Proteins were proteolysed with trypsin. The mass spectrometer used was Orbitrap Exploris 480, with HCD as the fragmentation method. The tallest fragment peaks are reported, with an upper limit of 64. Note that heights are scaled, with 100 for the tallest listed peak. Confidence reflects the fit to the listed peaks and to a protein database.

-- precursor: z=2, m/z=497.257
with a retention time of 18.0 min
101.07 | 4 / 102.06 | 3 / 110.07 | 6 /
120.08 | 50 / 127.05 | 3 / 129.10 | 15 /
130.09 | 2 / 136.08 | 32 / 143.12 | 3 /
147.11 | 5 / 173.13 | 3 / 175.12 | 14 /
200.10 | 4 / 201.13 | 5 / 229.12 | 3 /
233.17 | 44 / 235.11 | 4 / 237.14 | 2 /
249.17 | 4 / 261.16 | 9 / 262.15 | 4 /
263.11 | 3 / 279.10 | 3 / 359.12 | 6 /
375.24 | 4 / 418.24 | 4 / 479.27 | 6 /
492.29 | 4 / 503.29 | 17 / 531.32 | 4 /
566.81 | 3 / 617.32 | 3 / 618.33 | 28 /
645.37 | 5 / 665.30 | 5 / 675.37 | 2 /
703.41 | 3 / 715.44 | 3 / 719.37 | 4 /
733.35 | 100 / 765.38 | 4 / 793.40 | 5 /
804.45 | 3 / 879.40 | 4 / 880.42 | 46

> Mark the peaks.
y1 = 175.12, y2 = 262.15, y3 = 375.24, y4 = 503.29, y5 = 618.33, y6 = 733.35, y7 = 880.42, b2 = 261.16, a2 = 233.17, internal-IS = 201.13, internal-DDQ = 359.12, Q immonium = 101.07, F immonium = 120.08

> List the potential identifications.
LFDDQISR
ID confidence: secure, 99%

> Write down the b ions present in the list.
b2.

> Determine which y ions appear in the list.
y1, y2, y3, y4, y5, y6 and y7.

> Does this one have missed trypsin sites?
There are none.